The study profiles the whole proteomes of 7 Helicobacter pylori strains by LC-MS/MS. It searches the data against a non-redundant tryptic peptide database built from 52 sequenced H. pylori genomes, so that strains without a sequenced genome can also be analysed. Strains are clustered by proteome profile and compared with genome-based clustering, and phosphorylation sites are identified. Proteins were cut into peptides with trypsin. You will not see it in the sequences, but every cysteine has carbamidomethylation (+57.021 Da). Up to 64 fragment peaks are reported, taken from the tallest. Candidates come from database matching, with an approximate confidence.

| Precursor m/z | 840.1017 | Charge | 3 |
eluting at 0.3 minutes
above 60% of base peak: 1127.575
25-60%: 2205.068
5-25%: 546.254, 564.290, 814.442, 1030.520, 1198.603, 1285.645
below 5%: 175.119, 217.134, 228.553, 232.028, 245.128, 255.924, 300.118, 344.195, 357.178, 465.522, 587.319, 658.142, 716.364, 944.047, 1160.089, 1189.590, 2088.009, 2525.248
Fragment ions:
175.119: y1+ +R
814.442: y6+
1030.520: y8+ +SE
1127.575: y9+ +P
564.290: y9++
1198.603: y10+ +A
1285.645: y11+ +S
300.118: b3+ +SDP
546.254: b5+ +FV
716.364: b7+ +GL
217.134: internal PF-CO
245.128: internal PF
344.195: internal PFV
Rank 1: SDPFVGLYLLQSAPSEYVYTLR (confidence 85%); SDPFVGLYLLQGTPSEYVYTLR (confidence 5%)
Modified residues: none
Elemental formula: C118H176N26O35
Calculated monoisotopic mass: 2517.2791 Da
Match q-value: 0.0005
Precursor neutral mass: 2517.283 Da
Order not fixed by the main ion series: S1-P3, F4-V5, G6-L7, Y8-Q11, S15-E16, Y17-L21